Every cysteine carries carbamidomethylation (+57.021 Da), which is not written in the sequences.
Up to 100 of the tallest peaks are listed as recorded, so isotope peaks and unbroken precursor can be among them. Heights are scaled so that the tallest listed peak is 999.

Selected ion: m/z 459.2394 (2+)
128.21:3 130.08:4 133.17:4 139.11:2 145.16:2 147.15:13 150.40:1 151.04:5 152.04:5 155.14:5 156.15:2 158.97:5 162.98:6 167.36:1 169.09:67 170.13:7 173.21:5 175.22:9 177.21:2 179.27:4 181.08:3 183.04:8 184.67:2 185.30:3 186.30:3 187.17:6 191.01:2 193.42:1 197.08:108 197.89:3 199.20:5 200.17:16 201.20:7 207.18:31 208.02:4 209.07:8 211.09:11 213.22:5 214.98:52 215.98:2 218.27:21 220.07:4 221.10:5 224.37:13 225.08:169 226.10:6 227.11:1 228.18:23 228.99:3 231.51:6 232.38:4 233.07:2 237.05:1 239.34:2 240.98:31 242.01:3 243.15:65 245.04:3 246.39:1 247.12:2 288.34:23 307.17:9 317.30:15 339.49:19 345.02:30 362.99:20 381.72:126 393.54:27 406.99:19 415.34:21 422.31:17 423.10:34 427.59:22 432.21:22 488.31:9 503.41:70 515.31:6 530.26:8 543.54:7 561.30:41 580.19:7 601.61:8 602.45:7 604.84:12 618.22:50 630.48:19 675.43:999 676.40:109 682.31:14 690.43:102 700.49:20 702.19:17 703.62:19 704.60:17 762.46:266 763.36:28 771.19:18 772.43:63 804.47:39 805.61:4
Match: (ac)-LSGDWVAK
Posterior probability: 0.80
Other contenders: anything else 0.20
Fragment matches:
y2 218.27
y4 503.41
y6 675.43
y7 762.46
y7^2+ 381.72
b2 243.15
b4 415.34
b6 700.49
b2-H2O 225.08
y6 isotope 676.40
y7 isotope 763.36

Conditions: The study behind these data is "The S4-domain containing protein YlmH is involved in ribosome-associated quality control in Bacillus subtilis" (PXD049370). Species sampled: Bacillus subtilis subsp. subtilis str. 168. Sample conditions: strain: 168; material: cells; medium: LB; extract: anti-FLAG affinity pull-down, in-gel tryptic digest. The peptides result from digestion with trypsin. Mass spectrometer: Q Exactive Plus. Fragment tolerance: 0.5 m/z.